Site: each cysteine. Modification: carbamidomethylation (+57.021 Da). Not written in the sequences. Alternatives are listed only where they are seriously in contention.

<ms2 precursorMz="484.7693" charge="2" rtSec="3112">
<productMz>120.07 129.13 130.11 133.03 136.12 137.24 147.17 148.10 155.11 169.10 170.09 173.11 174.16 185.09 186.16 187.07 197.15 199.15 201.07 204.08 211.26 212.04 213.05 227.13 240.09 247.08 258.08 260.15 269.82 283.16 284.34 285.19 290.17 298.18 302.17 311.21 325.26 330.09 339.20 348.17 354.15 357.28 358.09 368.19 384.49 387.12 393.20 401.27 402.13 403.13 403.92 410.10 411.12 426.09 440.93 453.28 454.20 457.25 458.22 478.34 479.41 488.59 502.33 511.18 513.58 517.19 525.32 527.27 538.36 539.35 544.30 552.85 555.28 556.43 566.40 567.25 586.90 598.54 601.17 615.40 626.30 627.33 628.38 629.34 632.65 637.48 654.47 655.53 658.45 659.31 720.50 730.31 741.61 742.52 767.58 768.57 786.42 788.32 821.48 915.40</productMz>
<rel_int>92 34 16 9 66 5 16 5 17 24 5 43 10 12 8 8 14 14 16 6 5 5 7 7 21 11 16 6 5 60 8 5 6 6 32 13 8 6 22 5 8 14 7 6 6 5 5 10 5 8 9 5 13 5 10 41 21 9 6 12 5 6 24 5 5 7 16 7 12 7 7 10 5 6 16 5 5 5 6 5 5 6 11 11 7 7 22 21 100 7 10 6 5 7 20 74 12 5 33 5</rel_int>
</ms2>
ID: FYGVTVFK(+8)
Probability: 99%
Formula: C43[13C]6H69N7[15N]2O11; Theoretical neutral mass: 967.5259 Da; Precursor mass error: -1.9 ppm; Intensity explained: 27%; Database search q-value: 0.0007; Taxon: Homo sapiens; Observed mass: 967.524 Da; Order not fixed by the main ion series: none
Annotation:
y1 155.11
y2 302.17
y3 401.27
y4 502.33
y6 658.45
y7 821.48
b2 311.21
b3 368.19
a2 283.16
a7 786.42
immonium Y 136.12
y6 isotope 659.31

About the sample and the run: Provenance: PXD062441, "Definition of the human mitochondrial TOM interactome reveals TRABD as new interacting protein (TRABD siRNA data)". Taxonomy: Homo sapiens. The sample: strain: HEK293 Flp-In T-REx; material: whole cell lysate; medium: SILAC DMEM high glucose with 10% dialyzed FBS; time: 72 h after siRNA transfection; silac mix: TRABD siRNA versus non-targeting siRNA. The digestion used trypsin. Instrument used: Orbitrap Ascend. Fragmentation used: HCD. MS2 resolution: low (0.5 m/z tolerance).